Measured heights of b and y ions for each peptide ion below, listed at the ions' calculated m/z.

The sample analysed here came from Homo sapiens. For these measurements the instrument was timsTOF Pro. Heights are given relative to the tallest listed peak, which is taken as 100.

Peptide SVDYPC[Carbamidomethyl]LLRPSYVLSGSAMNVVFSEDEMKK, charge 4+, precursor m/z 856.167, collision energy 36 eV
{302.135, 35} "b3"
{535.291, 100} "y4"
{606.302, 25} "y10^2+"
{775.887, 53} "b13^2+"
{779.360, 55} "y6"
{835.365, 27} "b7"
{836.389, 19} "y15^2+"
{866.392, 42} "y7"
{879.905, 62} "y16^2+"
{1013.461, 53} "y8"
{1067.513, 54} "y19^2+"
{1106.032, 43} "b20^2+"
{1112.529, 27} "y9"
{1159.556, 31} "y21^2+"
{1211.598, 29} "y10"

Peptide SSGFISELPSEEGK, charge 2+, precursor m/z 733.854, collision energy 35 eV
{333.177, 21} "y3"
{379.161, 15} "b4"
{492.245, 47} "b5"
{646.304, 100} "y6"
{708.320, 21} "b7"
{759.388, 58} "y7"
{821.404, 39} "b8"
{888.431, 29} "y8"
{975.463, 45} "y9"
{1088.547, 58} "y10"

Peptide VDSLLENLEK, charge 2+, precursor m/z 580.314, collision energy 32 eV
{215.103, 13} "b2"
{276.155, 14} "y2"
{302.135, 29} "b3"
{389.239, 21} "y3"
{415.219, 3} "b4"
{503.282, 18} "y4"
{528.303, 7} "b5"
{632.325, 37} "y5"
{657.345, 4} "b6"
{745.409, 94} "y6"
{771.388, 8} "b7"
{858.493, 32} "y7"
{945.525, 100} "y8"
{1060.552, 34} "y9"

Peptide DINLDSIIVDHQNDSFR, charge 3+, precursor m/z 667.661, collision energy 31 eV
{343.161, 53} "b3"
{524.246, 55} "y4"
{571.272, 50} "b5"
{715.855, 65} "y12^2+"
{773.368, 81} "y13^2+"
{886.932, 52} "y15^2+"
{983.541, 32} "b9"
{1117.502, 100} "y9"
{1230.586, 67} "y10"

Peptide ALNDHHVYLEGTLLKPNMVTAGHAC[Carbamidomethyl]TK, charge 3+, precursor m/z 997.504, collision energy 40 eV
{479.228, 51} "y4"
{625.302, 100} "b11^2+"
{673.309, 25} "y6"
{688.316, 42} "b6"
{707.850, 84} "y13^2+"
{744.346, 59} "y7"
{787.385, 74} "b7"
{852.957, 29} "b15^2+"
{899.969, 71} "y17^2+"
{964.490, 49} "y18^2+"
{1021.032, 65} "y19^2+"
{1220.627, 55} "y22^2+"
{1286.598, 87} "y12"

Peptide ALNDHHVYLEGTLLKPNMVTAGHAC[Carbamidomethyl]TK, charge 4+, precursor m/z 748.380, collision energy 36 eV
{248.160, 57} "y2"
{308.647, 47} "y5^2+"
{337.158, 28} "y6^2+"
{344.662, 15} "b6^2+"
{372.677, 7} "y7^2+"
{394.196, 62} "b7^2+"
{408.191, 42} "y3"
{414.198, 18} "b4"
{423.200, 61} "y8^2+"
{472.735, 20} "y9^2+"
{475.728, 72} "b8^2+"
{479.228, 55} "y4"
{532.270, 38} "b9^2+"
{538.255, 36} "y10^2+"
{551.257, 24} "b5"
{596.791, 89} "b10^2+"
{616.287, 80} "y5"
{625.302, 30} "b11^2+"
{643.803, 100} "y12^2+"
{673.309, 82} "y6"
{675.826, 27} "b12^2+"
{688.316, 76} "b6"
{707.850, 35} "y13^2+"
{732.367, 25} "b13^2+"
{744.346, 40} "y7"
{764.392, 26} "y14^2+"
{787.385, 47} "b7"
{788.910, 17} "b14^2+"
{845.393, 82} "y8"
{852.957, 18} "b15^2+"
{871.458, 28} "y16^2+"
{899.969, 34} "y17^2+"
{901.483, 50} "b16^2+"
{944.462, 42} "y9"
{950.448, 38} "b8"
{958.505, 25} "b17^2+"
{964.490, 44} "y18^2+"
{1021.032, 44} "y19^2+"
{1024.025, 43} "b18^2+"
{1063.532, 35} "b9"
{1073.559, 29} "b19^2+"
{1075.502, 26} "y10"
{1102.564, 26} "y20^2+"
{1152.098, 20} "y21^2+"
{1188.112, 25} "b22^2+"
{1189.545, 17} "y11"
{1192.575, 19} "b10"
{1249.596, 19} "b11"
{1286.598, 16} "y12"
{1350.644, 16} "b12"
{1414.693, 19} "y13"
{1463.728, 32} "b13"

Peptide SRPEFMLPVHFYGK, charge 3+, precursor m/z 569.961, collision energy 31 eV
{514.266, 23} "y4"
{617.304, 100} "b5"
{651.325, 35} "y5"
{748.345, 65} "b6"
{847.446, 36} "y7"
{861.429, 25} "b7"
{1057.550, 24} "b9"

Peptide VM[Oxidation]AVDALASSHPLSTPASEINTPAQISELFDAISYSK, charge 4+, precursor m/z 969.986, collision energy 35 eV
{397.208, 75} "y3"
{484.240, 76} "y4"
{603.281, 60} "b6"
{668.361, 42} "y6"
{783.388, 44} "y7"
{787.402, 95} "b8"
{834.928, 56} "y15^2+"
{874.434, 60} "b9"
{876.435, 43} "b18^2+"
{885.451, 66} "y16^2+"
{930.457, 65} "y8"
{940.957, 75} "b19^2+"
{942.473, 73} "y17^2+"
{1043.541, 31} "y9"
{1054.520, 42} "b21^2+"
{1105.044, 67} "b22^2+"
{1107.052, 53} "y20^2+"
{1172.583, 100} "y10"
{1191.097, 13} "y22^2+"
{1253.118, 57} "b25^2+"
{1259.615, 50} "y11"
{1372.699, 58} "y12"

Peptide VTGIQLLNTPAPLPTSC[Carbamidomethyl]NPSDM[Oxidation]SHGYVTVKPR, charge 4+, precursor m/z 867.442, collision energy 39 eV
{699.451, 36} "y6"
{725.456, 93} "b7"
{940.546, 47} "b9"
{975.943, 53} "y17^2+"
{1037.599, 100} "b10"
{1074.994, 78} "y19^2+"
{1108.636, 35} "b11"
{1180.062, 65} "y21^2+"

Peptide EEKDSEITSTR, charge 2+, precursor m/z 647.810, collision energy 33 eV
{464.246, 100} "y4"
{589.246, 96} "b5"
{706.373, 10} "y6"
{793.405, 55} "y7"
{908.432, 62} "y8"
{1036.527, 85} "y9"

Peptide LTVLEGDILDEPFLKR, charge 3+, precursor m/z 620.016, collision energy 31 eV
{303.214, 66} "y2"
{314.207, 58} "b3"
{416.298, 48} "y3"
{563.366, 74} "y4"
{565.832, 100} "y9^2+"
{613.356, 42} "b6"
{651.856, 86} "y11^2+"
{660.419, 64} "y5"
{728.383, 64} "b7"
{772.920, 84} "y13^2+"
{789.462, 47} "y6"
{822.454, 66} "y14^2+"
{904.489, 98} "y7"
{1017.573, 68} "y8"
{1130.657, 77} "y9"